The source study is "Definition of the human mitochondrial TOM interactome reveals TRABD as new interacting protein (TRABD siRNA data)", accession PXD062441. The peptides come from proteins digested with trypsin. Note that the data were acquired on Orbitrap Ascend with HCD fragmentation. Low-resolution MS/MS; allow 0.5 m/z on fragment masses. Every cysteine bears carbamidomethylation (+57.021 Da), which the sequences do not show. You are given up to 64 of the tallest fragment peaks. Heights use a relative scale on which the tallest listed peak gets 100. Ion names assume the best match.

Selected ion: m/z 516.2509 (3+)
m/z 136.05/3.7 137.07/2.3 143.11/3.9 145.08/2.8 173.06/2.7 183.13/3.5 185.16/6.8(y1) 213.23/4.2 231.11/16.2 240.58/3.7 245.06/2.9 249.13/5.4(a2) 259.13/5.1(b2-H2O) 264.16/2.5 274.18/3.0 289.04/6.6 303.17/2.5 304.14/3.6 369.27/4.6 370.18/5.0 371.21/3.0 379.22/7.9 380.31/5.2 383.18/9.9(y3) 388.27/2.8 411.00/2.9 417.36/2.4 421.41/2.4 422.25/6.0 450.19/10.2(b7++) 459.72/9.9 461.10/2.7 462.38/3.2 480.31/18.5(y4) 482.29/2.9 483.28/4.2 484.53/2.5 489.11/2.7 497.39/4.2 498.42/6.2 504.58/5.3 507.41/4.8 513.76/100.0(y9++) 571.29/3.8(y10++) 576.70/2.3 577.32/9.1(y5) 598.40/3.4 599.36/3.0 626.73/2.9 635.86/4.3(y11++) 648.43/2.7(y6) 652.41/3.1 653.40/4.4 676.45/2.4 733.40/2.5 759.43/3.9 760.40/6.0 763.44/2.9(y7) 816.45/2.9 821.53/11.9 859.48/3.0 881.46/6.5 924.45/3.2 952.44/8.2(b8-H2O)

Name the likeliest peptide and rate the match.
EFEDPR[+10.0083]DAPPPTR[+10.0083] (prob. 99%)

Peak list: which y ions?
y1, y3, y4, y5, y6, y7, y9, y10 and y11.

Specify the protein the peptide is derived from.
U1 small nuclear ribonucleoprotein 70 kDa (SNRNP70, P08621), residues 47 to 59.